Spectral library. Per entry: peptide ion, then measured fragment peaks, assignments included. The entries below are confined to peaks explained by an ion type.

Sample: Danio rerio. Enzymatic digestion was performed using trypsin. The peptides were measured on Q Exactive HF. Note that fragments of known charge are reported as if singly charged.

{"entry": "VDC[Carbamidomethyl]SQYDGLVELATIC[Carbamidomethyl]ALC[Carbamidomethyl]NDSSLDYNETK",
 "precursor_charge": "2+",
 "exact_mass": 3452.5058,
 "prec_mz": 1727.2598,
 "peakList": [
  {"mass": 248.1606, "intensity": 13, "ion": "y2+"},
  {"mass": 359.1908, "intensity": 6, "ion": "y3-H2O+"},
  {"mass": 375.1342, "intensity": 8, "ion": "b3+"},
  {"mass": 376.1292, "intensity": 16, "ion": "internal-C[Carbamidomethyl]SQ"},
  {"mass": 377.2046, "intensity": 6, "ion": "y3+"},
  {"mass": 385.2056, "intensity": 6, "ion": "internal-DGLV"},
  {"mass": 491.1576, "intensity": 10, "ion": "internal-DC[Carbamidomethyl]SQ"},
  {"mass": 491.2455, "intensity": 27, "ion": "y4+"},
  {"mass": 590.2241, "intensity": 17, "ion": "b5+"},
  {"mass": 654.3196, "intensity": 49, "ion": "y5+"},
  {"mass": 753.2867, "intensity": 18, "ion": "b6+"},
  {"mass": 769.3443, "intensity": 54, "ion": "y6+"},
  {"mass": 868.3088, "intensity": 27, "ion": "b7+"},
  {"mass": 882.4140, "intensity": 18, "ion": "y7+"},
  {"mass": 925.3334, "intensity": 18, "ion": "b8+"},
  {"mass": 969.4542, "intensity": 31, "ion": "y8+"},
  {"mass": 1010.4245, "intensity": 14, "ion": "a9+"},
  {"mass": 1020.4173, "intensity": 22, "ion": "b9-H2O+"},
  {"mass": 1021.3973, "intensity": 11, "ion": "b9-NH3+"},
  {"mass": 1038.4205, "intensity": 60, "ion": "b9+"},
  {"mass": 1056.4840, "intensity": 74, "ion": "y9+"},
  {"mass": 1119.4720, "intensity": 10, "ion": "b10-H2O+"},
  {"mass": 1137.4817, "intensity": 43, "ion": "b10+"},
  {"mass": 1171.5056, "intensity": 31, "ion": "y10+"},
  {"mass": 1248.5239, "intensity": 9, "ion": "b11-H2O+"},
  {"mass": 1266.5355, "intensity": 39, "ion": "b11+"},
  {"mass": 1268.5488, "intensity": 7, "ion": "y11-NH3+"},
  {"mass": 1285.5580, "intensity": 40, "ion": "y11+"},
  {"mass": 1379.6143, "intensity": 9, "ion": "b12+"},
  {"mass": 1427.5704, "intensity": 6, "ion": "y12-H2O+"},
  {"mass": 1428.5408, "intensity": 8, "ion": "y12-NH3+"},
  {"mass": 1445.5913, "intensity": 48, "ion": "y12+"},
  {"mass": 1450.6615, "intensity": 5, "ion": "b13+"},
  {"mass": 1558.6580, "intensity": 19, "ion": "y13+"},
  {"mass": 1629.7214, "intensity": 31, "ion": "y14+"},
  {"mass": 1772.7095, "intensity": 19, "ion": "y15-NH3+"},
  {"mass": 1789.7480, "intensity": 89, "ion": "y15+"},
  {"mass": 1902.8350, "intensity": 43, "ion": "y16+"},
  {"mass": 2003.8604, "intensity": 100, "ion": "y17+"},
  {"mass": 2057.9094, "intensity": 6, "ion": "y18-NH3+"},
  {"mass": 2074.9045, "intensity": 73, "ion": "y18+"},
  {"mass": 2188.0073, "intensity": 10, "ion": "y19+"},
  {"mass": 2317.0112, "intensity": 46, "ion": "y20+"},
  {"mass": 2416.0691, "intensity": 16, "ion": "y21+"}
]}
Probability correct: 99%